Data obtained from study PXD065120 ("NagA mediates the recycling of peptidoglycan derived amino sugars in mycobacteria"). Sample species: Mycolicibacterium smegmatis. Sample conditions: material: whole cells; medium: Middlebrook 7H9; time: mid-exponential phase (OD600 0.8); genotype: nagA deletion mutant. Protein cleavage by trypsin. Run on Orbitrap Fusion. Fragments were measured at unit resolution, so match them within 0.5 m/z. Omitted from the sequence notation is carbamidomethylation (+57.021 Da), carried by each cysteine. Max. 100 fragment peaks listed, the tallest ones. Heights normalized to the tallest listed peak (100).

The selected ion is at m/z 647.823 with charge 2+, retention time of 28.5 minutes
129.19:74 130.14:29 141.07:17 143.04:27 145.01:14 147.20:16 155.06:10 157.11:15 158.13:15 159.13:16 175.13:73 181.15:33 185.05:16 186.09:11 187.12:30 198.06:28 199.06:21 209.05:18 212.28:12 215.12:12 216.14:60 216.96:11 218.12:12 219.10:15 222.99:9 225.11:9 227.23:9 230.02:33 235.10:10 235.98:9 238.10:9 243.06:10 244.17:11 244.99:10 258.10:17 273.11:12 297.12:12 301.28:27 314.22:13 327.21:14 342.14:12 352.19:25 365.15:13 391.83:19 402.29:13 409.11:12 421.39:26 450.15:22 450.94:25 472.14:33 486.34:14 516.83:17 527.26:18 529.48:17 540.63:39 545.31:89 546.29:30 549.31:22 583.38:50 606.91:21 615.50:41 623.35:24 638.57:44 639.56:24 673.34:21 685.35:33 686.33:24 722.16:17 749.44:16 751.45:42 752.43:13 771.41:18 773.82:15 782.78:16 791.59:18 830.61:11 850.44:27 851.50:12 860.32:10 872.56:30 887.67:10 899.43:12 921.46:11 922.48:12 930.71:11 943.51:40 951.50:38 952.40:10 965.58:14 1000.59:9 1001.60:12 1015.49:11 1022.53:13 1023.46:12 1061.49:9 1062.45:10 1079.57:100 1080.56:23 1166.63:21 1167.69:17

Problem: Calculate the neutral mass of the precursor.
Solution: The neutral mass is 1293.631 Da, from (m/z − 1.00728) × 2.

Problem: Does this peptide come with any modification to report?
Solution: None to report.

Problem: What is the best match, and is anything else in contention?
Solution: {"SQGGDVSDFVRK": "99%"}

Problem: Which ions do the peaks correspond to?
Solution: 147.20 = y1 +K, 402.29 = y3 +VR, 549.31 = y4 +F, 751.45 = y6 +SD, 850.44 = y7 +V, 965.58 = y8 +D, 1022.53 = y9 +G, 1079.57 = y10 +G, 540.63 = y10++, 216.14 = b2 +SQ, 273.11 = b3 +G, 129.19 = y1-H2O, 198.06 = b2-H2O, 527.26 = b6-NH3, 638.57 = p-H2O++, 752.43 = y6 isotope, 851.50 = y7 isotope, 1080.56 = y10 isotope

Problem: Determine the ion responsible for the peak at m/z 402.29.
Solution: m/z 402.29 is identified as y3, representing the last 3 residues (VRK), charge 1+.

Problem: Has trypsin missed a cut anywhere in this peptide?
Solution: Cleavage did not occur after R11; the total is 1.

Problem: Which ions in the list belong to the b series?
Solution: b2 and b3.